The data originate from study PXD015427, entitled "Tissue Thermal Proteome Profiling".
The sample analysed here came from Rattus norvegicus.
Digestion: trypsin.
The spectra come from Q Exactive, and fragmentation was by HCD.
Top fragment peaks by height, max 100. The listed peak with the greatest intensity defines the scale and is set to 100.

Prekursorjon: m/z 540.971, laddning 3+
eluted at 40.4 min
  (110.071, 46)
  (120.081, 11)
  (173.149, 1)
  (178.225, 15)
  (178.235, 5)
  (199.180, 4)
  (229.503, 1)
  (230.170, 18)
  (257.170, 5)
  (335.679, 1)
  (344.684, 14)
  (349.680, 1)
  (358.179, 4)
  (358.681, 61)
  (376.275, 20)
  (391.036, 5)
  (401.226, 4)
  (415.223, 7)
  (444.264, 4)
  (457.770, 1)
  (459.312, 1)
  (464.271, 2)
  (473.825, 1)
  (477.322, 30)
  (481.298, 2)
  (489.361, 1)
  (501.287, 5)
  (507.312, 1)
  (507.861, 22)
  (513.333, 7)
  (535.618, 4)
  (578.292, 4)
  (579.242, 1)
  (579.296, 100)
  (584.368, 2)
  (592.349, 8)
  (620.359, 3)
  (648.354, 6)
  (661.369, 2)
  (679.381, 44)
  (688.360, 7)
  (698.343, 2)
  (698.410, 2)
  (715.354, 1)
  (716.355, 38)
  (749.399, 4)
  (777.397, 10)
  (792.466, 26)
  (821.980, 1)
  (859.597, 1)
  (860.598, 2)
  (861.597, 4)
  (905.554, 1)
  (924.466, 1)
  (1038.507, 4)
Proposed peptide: (+229.16)-SFDHLISDTK(+229.16)
Estimated probability: 99%
Formula: C67[13C]8H119N15[15N]2O22 | Monoisotopic mass: 1619.8925 Da | Intensity explained: 74% | Backbone bonds with an ion: 8 of 9 | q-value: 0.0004 | Species: Rattus norvegicus | Observed mass: 1619.891 Da | Residues whose order the peaks leave open: S1-F2
Peak labels: 579.296 b3, 358.681 b4²⁺, 110.071 imm H, 679.381 y4, 716.355 b4, 477.322 y2, 792.466 y5, 376.275 y1, 230.170 whole tag, 120.081 imm F, 592.349 y3, 415.223 b5²⁺, 688.360 a4, 698.343 b4-H2O, 661.369 y4-H2O, 464.271 b2, 905.554 y6, 349.680 b4-H2O²⁺, 459.312 y2-H2O